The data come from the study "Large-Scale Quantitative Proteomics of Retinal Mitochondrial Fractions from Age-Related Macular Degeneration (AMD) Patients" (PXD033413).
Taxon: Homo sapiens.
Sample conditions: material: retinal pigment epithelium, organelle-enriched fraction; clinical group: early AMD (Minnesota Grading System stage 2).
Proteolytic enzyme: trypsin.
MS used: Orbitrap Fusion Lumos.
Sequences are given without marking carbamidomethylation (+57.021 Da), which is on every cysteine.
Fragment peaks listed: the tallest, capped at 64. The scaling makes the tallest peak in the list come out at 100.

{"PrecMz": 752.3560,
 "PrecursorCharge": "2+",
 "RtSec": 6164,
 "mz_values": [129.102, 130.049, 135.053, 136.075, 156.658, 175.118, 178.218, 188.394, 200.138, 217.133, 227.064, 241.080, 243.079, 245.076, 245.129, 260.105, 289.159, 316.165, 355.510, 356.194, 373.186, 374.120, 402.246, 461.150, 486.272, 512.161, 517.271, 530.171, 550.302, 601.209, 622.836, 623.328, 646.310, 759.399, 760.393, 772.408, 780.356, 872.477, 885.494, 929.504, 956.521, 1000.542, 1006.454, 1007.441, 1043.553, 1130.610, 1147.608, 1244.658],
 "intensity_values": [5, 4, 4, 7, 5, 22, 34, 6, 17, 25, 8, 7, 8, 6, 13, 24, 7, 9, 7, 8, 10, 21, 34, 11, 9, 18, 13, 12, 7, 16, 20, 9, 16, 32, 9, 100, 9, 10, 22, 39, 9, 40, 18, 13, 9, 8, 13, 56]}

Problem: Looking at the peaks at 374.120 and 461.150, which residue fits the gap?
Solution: That is a gap of 87.030, so it matches serine (S) (residue mass 87.032).

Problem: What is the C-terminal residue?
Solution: Arginine, R.

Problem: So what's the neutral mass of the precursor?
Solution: First m/z − 1.00728, then × 2: 1502.697 Da.

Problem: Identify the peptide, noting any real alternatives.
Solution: (+42.01)-SEDSSALPWSINR
Assignment confidence: 99%

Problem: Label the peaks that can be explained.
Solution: b1 130.049, y1 175.118, b2-H2O 241.080, y2 289.159, b3 374.120, y3 402.246, b4 461.150, b5-H2O 530.171, b6-H2O 601.209, y6 772.408, y7 885.494, y8 956.521, y9 1043.553, y10 1130.610

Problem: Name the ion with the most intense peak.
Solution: The annotation at m/z 772.408 is y6, which stands for the last 6 residues (PWSINR), charge 1+.